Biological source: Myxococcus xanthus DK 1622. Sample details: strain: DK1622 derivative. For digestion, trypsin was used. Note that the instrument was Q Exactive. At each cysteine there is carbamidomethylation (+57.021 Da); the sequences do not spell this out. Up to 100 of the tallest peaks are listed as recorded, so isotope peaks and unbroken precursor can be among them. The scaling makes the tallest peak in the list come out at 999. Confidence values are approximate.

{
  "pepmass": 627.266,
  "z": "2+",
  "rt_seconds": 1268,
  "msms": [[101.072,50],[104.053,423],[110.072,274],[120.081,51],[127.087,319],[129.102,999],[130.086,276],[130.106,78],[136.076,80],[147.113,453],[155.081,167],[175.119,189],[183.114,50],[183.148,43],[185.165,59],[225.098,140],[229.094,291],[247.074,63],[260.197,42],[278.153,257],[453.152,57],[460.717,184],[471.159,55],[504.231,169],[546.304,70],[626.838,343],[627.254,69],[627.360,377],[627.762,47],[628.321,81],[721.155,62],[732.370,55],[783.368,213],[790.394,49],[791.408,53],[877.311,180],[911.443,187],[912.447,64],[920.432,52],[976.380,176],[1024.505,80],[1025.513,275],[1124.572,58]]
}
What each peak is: 147.113 -> y1, 278.153 -> y2, 783.368 -> y6, 920.432 -> y7, 460.717 -> y7^2, 504.231 -> y8^2, 247.074 -> b2, 877.311 -> b7, 976.380 -> b8, 129.102 -> y1-H2O, 130.086 -> y1-NH3, 453.152 -> b4-H2O, 225.098 -> SH internal, 101.072 -> Imm-Q, 104.053 -> Imm-M, 110.072 -> Imm-H, 136.076 -> Imm-Y, 130.106 -> y1-H2O isotope
Suggested sequence: MDSHYDQVMK
Match probability: 99%
Formula: C52H80N14O18S2
Calculated mass: 1252.5216 Da
Matched intensity: 57%
Observed mass: 1252.517 Da